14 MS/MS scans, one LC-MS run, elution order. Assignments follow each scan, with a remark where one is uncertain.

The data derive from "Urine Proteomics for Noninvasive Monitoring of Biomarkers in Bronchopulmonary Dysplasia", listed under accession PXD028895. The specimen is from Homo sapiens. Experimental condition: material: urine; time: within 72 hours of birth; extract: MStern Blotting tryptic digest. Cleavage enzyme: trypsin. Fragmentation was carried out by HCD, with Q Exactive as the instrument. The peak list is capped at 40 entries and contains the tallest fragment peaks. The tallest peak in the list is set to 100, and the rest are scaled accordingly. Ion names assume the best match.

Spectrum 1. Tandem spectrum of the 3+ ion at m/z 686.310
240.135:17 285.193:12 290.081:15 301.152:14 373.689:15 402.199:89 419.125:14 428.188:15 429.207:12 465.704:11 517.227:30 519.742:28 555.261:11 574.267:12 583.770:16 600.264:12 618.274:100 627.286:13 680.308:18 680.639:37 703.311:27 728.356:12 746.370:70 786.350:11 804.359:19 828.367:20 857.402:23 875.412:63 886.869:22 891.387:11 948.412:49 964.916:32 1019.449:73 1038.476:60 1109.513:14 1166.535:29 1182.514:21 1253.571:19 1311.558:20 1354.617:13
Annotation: y3 (301.152), y4 (402.199), y5 (517.227), y6 (618.274), y7 (746.370), y7^2 (373.689), y8 (875.412), y9 (1038.476), y9^2 (519.742), y10 (1109.513), y10^2 (555.261), y11 (1166.535), y11^2 (583.770), y12 (1253.571), y12^2 (627.286), y13 (1354.617), y16^2 (886.869), y18^2 (964.916), b3 (285.193), b5 (574.267), b6 (703.311), b7 (804.359), b8 (891.387), b9 (948.412), b10 (1019.449), b11 (1182.514), b12 (1311.558), b15^2 (828.367), y6-H2O (600.264), y7-H2O (728.356), y8-H2O (857.402), y8-H2O^2 (429.207), b7-H2O (786.350), b9-H2O^2 (465.704), precursor-H2O^3 (680.308), precursor-NH3^3 (680.639), internal C[+57.0215]E (290.081), internal C[+57.0215]EE (419.125)
Candidates:
- KGVC[+57.0215]EETSGAYEKTDTD[-18.0106]GK	0.80
- KGVC[+57.0215]EETSGAYEKTDT[-18.0106]DGK	0.10
Measured neutral mass: 2055.908 Da

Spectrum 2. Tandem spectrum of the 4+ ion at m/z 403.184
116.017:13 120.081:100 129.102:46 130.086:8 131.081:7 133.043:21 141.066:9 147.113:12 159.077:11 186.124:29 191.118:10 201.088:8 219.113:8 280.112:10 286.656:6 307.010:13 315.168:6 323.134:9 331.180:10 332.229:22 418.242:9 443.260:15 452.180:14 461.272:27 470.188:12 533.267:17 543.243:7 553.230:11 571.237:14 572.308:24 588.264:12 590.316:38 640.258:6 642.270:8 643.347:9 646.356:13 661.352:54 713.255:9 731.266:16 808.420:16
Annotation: y1 (147.113), y3 (332.229), y4 (461.272), y5 (590.316), y6 (661.352), y6^2 (331.180), y7 (808.420), b6 (642.270), y1-H2O (129.102), y1-NH3 (130.086), y4-H2O (443.260), y5-H2O (572.308), y5-H2O^2 (286.656), y6-H2O (643.347), a2 (159.077), internal GK (186.124), internal FA-CO (191.118), internal AE (201.088), internal FA (219.113), internal EGK (315.168), internal DD[-18.0106]KE (470.188), immonium F (120.081), immonium C(cam) (133.043)
Candidates:
- ADD[-18.0106]KETC[+57.0215]FAEEGKK	0.35
- AD[-18.0106]DKETC[+57.0215]FAEEGKK	0.35
- ADDKET[-18.0106]C[+57.0215]FAEEGKK	0.10
- ADDKE[-18.0106]TC[+57.0215]FAEEGKK	0.05
Measured neutral mass: 1608.707 Da

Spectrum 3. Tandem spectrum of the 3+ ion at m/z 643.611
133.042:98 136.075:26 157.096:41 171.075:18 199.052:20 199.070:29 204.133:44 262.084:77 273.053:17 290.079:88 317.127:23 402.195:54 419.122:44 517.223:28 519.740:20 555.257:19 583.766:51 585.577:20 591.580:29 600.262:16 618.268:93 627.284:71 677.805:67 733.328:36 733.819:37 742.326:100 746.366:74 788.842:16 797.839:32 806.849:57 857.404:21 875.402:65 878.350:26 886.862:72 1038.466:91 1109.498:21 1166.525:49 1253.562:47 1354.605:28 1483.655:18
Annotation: y2 (204.133), y4 (402.195), y5 (517.223), y6 (618.268), y7 (746.366), y8 (875.402), y9 (1038.466), y9^2 (519.740), y10 (1109.498), y10^2 (555.257), y11 (1166.525), y11^2 (583.766), y12 (1253.562), y12^2 (627.284), y13 (1354.605), y13^2 (677.805), y14 (1483.655), y14^2 (742.326), y15^2 (806.849), y16^2 (886.862), y16^3 (591.580), b2 (157.096), b3 (317.127), y6-H2O (600.262), y8-H2O (857.404), y14-H2O^2 (733.328), y14-NH3^2 (733.819), y15-H2O^2 (797.839), y16-NH3^2 (878.350), internal TD[-18.0106]-CO (171.075), internal TD[-18.0106] (199.070), internal C[+57.0215]E-CO (262.084), internal C[+57.0215]E (290.079), internal C[+57.0215]EE (419.122), immonium C(cam) (133.042), immonium Y (136.075)
Candidates:
- GVC[+57.0215]EETSGAYEKTDTD[-18.0106]GK	0.65
- GVC[+57.0215]EETSGAYEKTDT[-18.0106]DGK	0.20
Measured neutral mass: 1927.811 Da

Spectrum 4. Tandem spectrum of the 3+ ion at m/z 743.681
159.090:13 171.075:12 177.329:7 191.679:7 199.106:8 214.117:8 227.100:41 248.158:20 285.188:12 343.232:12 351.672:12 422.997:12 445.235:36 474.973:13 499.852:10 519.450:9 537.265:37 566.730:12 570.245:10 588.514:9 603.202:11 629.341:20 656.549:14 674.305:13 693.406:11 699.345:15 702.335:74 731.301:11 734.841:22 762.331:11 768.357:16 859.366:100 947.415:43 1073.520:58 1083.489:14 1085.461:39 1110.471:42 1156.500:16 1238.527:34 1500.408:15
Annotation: y3 (343.232), y9 (1073.520), y9^2 (537.265), b6 (699.345), b7 (859.366), b9 (1085.461), b10 (1156.500), b10-NH3^2 (570.245), internal PTDEC[+57.0215] (603.202), internal PTDEC[+57.0215]K (731.301)
Candidates:
- NLREGT[+27.9949]C[+57.0215]PEAPTDEC[+57.0215]KPVK	0.15
- [+27.9949]-NLREGTC[+57.0215]PEAPTDEC[+57.0215]KPVK	0.10
Measured neutral mass: 2228.021 Da

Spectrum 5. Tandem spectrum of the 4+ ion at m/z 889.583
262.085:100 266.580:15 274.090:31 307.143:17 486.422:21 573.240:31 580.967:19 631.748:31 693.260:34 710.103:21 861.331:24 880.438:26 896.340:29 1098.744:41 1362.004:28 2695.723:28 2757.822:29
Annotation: y2 (307.143), y4 (573.240), y6 (861.331), y10^2 (631.748), y22^2 (1362.004), b2 (262.085)
Candidates:
- TC[+57.0215]PEGSEASHDTC[+57.0215]VDIDEC[+57.0215]ENTDAC[+57.0215]QHEC[+57.0215]K at M+1	0.60
Measured neutral mass: 3554.303 Da (M+1 peak)

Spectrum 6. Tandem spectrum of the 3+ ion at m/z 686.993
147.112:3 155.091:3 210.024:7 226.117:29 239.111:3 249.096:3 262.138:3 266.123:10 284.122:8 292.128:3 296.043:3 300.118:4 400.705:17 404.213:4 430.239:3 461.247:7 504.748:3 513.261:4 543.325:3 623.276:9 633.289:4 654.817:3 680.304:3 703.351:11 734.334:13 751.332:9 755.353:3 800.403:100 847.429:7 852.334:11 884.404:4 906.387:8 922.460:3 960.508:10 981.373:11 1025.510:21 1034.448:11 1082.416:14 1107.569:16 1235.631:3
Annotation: y4 (430.239), y5 (543.325), y6 (703.351), y7 (800.403), y7^2 (400.705), y9 (1025.510), y9^2 (513.261), y12^2 (654.817), b3 (226.117), b7 (623.276), b9 (751.332), b12 (1034.448), y9-NH3^2 (504.748), internal P[+15.9949]GP[+15.9949] (284.122)
Candidates:
- AGPP[+15.9949]GP[+15.9949]NGAPGEPQPC[+57.0215]LTGPR	0.35
Measured neutral mass: 2057.957 Da

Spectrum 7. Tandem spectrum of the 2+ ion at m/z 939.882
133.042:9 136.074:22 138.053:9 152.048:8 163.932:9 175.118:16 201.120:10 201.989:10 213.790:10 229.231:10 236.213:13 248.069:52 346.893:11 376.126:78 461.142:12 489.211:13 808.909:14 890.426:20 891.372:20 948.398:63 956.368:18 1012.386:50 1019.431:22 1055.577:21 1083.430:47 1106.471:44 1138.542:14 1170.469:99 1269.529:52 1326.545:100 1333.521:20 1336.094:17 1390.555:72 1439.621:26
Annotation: y1 (175.118), y9 (1012.386), y10 (1083.430), y11 (1170.469), y12 (1333.521), y13 (1390.555), b2 (248.069), b3 (376.126), b4 (489.211), y8-CH4SO (891.372), y9-CH4SO (948.398), y10-CH4SO (1019.431), y11-CH4SO (1106.471), y12-CH4SO (1269.529), y13-CH4SO (1326.545), immonium C(cam) (133.042), immonium Y (136.074)
Candidates:
- SC[+57.0215]QLGYSAGPC[+57.0215]M[+15.9949]GMTSR	0.45
- SC[+57.0215]QLGYSAGPC[+57.0215]MGM[+15.9949]TSR	0.40
- SC[+57.0215]QLGYSAGP[+15.9949]C[+57.0215]MGMTSR	0.10
Measured neutral mass: 1877.749 Da

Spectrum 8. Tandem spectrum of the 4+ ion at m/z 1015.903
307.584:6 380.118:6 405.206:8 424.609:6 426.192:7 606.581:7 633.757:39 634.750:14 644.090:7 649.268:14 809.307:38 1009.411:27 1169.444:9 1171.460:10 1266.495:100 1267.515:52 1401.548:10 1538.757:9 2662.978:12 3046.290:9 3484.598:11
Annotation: y3 (405.206), y5 (649.268), y6 (809.307), y8 (1009.411), y9 (1169.444), y10 (1266.495), y10^2 (633.757), b4-NH3 (426.192)
Candidates:
- QNTVC[+57.0215]EEC[+57.0215]PDGTYSDEANHVDPC[+57.0215]LPC[+57.0215]TVC[+57.0215]EDTER at M+3	0.40
- QNTVC[+57.0215]EEC[+57.0215]PDGTYSDEAN[+0.9840]HVDPC[+57.0215]LPC[+57.0215]TVC[+57.0215]EDTER at M+2	0.10
- QN[+0.9840]TVC[+57.0215]EEC[+57.0215]PDGTYSDEANHVDPC[+57.0215]LPC[+57.0215]TVC[+57.0215]EDTER at M+2	0.10
Measured neutral mass: 4059.583 Da (M+3 peak)

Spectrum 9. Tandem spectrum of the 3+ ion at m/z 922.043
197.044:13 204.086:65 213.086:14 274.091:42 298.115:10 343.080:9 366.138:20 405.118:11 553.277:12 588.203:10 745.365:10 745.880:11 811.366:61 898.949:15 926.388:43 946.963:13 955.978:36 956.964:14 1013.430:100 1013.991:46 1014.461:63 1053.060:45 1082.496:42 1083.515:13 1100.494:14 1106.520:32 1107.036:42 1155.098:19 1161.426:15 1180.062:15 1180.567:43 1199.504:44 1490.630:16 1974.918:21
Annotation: y4 (553.277), y7 (811.366), y8 (926.388), y9 (1013.430), y10 (1199.504), y12 (1490.630), b12 (1161.426)
Candidates:
- N[+0.9840]GDGQTSGAC[+57.0215]PDLYQWSDGSNSQYR	0.85
Explained intensity: 30%; Measured neutral mass: 2763.107 Da

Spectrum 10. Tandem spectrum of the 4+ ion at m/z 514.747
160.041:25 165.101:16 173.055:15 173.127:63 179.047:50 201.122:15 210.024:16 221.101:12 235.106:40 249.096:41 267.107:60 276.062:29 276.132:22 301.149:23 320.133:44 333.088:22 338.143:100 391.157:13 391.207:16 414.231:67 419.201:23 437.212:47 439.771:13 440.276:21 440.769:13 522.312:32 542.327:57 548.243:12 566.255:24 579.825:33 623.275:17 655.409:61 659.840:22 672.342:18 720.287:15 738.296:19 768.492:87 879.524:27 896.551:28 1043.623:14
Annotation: y3 (301.149), y4 (414.231), y5 (542.327), y6 (655.409), y7 (768.492), y8 (896.551), y9 (1043.623), y9^2 (522.312), y10^2 (579.825), y11^2 (659.840), b2 (267.107), b3 (338.143), b4 (437.212), b5 (566.255), b6 (623.275), b7 (738.296), y8-NH3 (879.524), y8-H2O^2 (439.771), b2-H2O (249.096), b3-H2O (320.133), b4-H2O (419.201), b5-H2O (548.243), b7-H2O (720.287), internal GD (173.055), internal DC[+57.0215] (276.062), internal FQ (276.132), internal DFQ (391.157)
Candidates:
- EHAVEGDC[+57.0215]DFQLLKLD[-18.0106]GK	0.85
Explained intensity: 74%; Measured neutral mass: 2054.959 Da

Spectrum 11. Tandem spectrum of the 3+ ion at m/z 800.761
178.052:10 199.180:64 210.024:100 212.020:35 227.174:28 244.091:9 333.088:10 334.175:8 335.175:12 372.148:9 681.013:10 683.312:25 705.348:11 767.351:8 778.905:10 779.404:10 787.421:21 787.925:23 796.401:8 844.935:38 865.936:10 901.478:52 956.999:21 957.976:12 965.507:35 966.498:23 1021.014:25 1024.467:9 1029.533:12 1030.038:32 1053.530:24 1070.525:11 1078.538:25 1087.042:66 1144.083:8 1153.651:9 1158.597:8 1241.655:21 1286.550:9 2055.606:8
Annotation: y3 (335.175), y13^2 (787.421), y14^2 (844.935), y15^2 (901.478), y16^2 (965.507), y17^2 (1029.533), y18^2 (1087.042), b2 (227.174), y13-NH3^2 (778.905), y16-NH3^2 (956.999), y17-NH3^2 (1021.014), y18-NH3^2 (1078.538), a2 (199.180), internal DQ (244.091), internal DQQ (372.148), y13-NH3^2+i (779.404), y13^2+i (787.925), y17^2+i (1030.038)
Candidates:
- LLDQQLDQELVKRDEQLGMK at M+1	0.90
Explained intensity: 57%; Measured neutral mass: 2399.261 Da (M+1 peak)

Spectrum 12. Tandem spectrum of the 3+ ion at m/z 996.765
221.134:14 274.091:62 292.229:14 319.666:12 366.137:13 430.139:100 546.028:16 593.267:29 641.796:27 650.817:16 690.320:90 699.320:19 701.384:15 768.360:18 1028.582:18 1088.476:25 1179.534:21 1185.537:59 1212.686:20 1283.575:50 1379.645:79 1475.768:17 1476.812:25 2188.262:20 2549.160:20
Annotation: y6 (699.320), y9 (1088.476), y10 (1185.537), y10^2 (593.267), y11^2 (641.796), y12 (1379.645), y12^2 (690.320), b10 (1179.534), internal PC[+57.0215]GD (430.139)
Candidates:
- LVGFQDMEC[+57.0215]VPC[+57.0215]GDPPPPYEPHC[+57.0215]ASK at M+1	0.55
Measured neutral mass: 2987.273 Da (M+1 peak)

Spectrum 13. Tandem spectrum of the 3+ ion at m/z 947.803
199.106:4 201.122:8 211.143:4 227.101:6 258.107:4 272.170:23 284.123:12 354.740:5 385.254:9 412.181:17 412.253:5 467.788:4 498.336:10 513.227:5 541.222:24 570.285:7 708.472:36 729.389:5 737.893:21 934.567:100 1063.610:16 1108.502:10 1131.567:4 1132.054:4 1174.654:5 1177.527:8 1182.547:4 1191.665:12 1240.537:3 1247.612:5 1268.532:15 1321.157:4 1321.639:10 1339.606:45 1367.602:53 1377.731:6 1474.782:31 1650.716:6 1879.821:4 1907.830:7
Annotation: y2 (272.170), y3 (385.254), y4 (498.336), y6 (708.472), y6^2 (354.740), y8 (934.567), y8^2 (467.788), y9 (1063.610), y10 (1191.665), y12 (1377.731), y13 (1474.782), y13^2 (737.893), y20^2 (1131.567), b2 (201.122), b10 (1108.502), b11 (1268.532), b12 (1367.602), b15 (1650.716), b17 (1907.830), a11 (1240.537), a12 (1339.606), a17 (1879.821), internal EP-CO (199.106), internal PI (211.143), internal EP (227.101), internal EQ (258.107), internal PGE (284.123), internal PGEQ (412.181), internal PGEQE (541.222)
Candidates:
- SIFTMADRGEC[+57.0215]VPGEQEPEPILIPR	0.99
Explained intensity: 89%; Measured neutral mass: 2840.387 Da; Peptide ends: one end was not made by the enzyme

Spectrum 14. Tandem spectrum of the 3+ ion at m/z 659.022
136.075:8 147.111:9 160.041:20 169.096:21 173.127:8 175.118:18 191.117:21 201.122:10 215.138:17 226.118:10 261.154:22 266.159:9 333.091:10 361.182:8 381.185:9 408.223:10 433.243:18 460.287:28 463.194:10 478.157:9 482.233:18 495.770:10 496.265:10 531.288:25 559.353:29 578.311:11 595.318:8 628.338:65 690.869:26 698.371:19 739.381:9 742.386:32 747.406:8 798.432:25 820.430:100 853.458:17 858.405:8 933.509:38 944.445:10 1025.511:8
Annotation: y1 (175.118), y4 (460.287), y5 (559.353), y7 (820.430), y8 (933.509), y12^2 (690.869), y13^2 (747.406), b3 (381.185), b4 (482.233), b5 (595.318), b6 (742.386), b10^2 (578.311), b2-H2O (226.118), b9-NH3 (1025.511), internal TV-CO (173.127), internal TV (201.122), internal TL (215.138)
Candidates:
- [+43.0058]-SLHTLFGDKLC[+57.0215]TVATLR	0.85
Explained intensity: 50%; Measured neutral mass: 1974.044 Da